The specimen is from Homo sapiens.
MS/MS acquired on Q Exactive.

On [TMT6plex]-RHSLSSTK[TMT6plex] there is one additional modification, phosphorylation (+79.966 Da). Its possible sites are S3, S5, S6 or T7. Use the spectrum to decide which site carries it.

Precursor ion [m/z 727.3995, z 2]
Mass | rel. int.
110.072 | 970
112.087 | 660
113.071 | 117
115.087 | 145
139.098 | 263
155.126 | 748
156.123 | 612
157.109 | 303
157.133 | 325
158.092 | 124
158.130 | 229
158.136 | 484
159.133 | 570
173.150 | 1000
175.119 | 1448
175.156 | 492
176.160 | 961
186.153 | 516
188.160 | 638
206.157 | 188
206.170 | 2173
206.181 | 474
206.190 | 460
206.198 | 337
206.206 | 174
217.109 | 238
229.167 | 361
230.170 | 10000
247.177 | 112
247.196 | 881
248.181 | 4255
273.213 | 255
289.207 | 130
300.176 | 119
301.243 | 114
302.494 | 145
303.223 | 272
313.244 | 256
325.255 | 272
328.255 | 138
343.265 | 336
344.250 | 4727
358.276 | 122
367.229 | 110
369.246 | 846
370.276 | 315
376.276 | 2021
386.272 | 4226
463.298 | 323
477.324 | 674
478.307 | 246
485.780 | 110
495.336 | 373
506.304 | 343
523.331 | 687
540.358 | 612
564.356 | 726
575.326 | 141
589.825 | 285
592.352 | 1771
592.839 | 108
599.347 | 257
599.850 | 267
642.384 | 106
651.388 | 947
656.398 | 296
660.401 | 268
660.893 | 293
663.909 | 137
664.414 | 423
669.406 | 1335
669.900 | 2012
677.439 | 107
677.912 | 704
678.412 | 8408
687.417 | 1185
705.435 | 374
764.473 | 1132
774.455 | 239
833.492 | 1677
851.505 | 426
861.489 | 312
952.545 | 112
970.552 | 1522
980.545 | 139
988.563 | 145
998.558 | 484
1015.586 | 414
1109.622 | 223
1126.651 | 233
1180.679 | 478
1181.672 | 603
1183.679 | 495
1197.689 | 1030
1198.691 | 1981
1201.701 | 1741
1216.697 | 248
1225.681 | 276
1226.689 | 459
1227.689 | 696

The site that agrees with y4 at 651.388 and y5 at 764.473 is S3 and not S5. The modification must be on S3, not on S6, to fit y3 at 564.356, y4 at 651.388 and y5 at 764.473. Compatible with y3 at 564.356, y4 at 651.388 and y5 at 764.473: S3. Not compatible: T7. Position of the modification: S3. Written out: [TMT6plex]-RHS[Phospho]LSSTK[TMT6plex].

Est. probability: 0.99
Fragment ions: Imm-H = 110.072; Imm-R-NH3 = 112.087; cleaved tag = 230.170; a1 = 358.276; y1 = 376.276; b1 = 386.272; y2 = 477.324; y7-H3PO4²⁺ = 485.780; a2 = 495.336; b2-NH3 = 506.304; b2 = 523.331; y3 = 564.356; b3-H3PO4 = 592.352; y4 = 651.388; p-H3PO4²⁺ = 678.412; b4-H3PO4 = 705.435; y5 = 764.473; y6-H3PO4 = 833.492; y7-H3PO4 = 970.552; b7-H3PO4 = 980.545